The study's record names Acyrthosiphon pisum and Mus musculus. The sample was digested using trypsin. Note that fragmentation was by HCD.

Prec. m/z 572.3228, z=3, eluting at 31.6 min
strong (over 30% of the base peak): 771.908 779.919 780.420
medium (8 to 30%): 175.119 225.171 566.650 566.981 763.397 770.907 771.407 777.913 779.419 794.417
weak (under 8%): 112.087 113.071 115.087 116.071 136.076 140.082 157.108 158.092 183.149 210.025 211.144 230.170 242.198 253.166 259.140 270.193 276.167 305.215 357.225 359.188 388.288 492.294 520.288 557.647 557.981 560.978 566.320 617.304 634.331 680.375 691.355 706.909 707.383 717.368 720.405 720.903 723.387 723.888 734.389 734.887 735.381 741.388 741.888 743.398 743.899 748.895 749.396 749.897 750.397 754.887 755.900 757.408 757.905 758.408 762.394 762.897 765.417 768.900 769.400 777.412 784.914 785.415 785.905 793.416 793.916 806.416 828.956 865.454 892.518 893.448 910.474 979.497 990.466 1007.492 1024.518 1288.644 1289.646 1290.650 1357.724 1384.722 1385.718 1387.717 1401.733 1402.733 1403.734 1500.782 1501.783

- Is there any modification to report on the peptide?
  Yes, a TMTpro tag on K10.

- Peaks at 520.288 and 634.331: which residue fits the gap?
  Observed 114.043, residue mass 114.043, matched to asparagine (N).

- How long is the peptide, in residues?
  12 residues.

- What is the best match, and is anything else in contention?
  RLSYNTASNK[+304.2071]TR (confidence 99%)

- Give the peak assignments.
  175.119  y1
276.167  y2
723.387  y10(2+)
270.193  b2
357.225  b3
520.288  b4
634.331  b5
735.381  b6
806.416  b7
893.448  b8
1007.492  b9
720.405  b10(2+)
157.108  y1-H2O
158.092  y1-NH3
259.140  y2-NH3
892.518  y5-NH3
253.166  b2-NH3
617.304  b5-NH3
717.368  b6-H2O
359.188  b6-H2O(2+)
990.466  b9-NH3
242.198  a2
492.294  a4
707.383  a6
865.454  a8
979.497  a9
566.320  prec-H2O(3+)
566.650  prec-NH3(3+)
112.087  R-NH3 immonium
136.076  Y immonium
305.215  tag ion
720.903  b10(2+)+i
723.888  y10(2+)+i

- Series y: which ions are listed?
  y1, y2 and y10.

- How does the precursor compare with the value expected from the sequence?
  From the calculated m/z, 572.3222, an error of +1.1 ppm follows.

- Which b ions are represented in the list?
  b2, b3, b4, b5, b6, b7, b8, b9 and b10.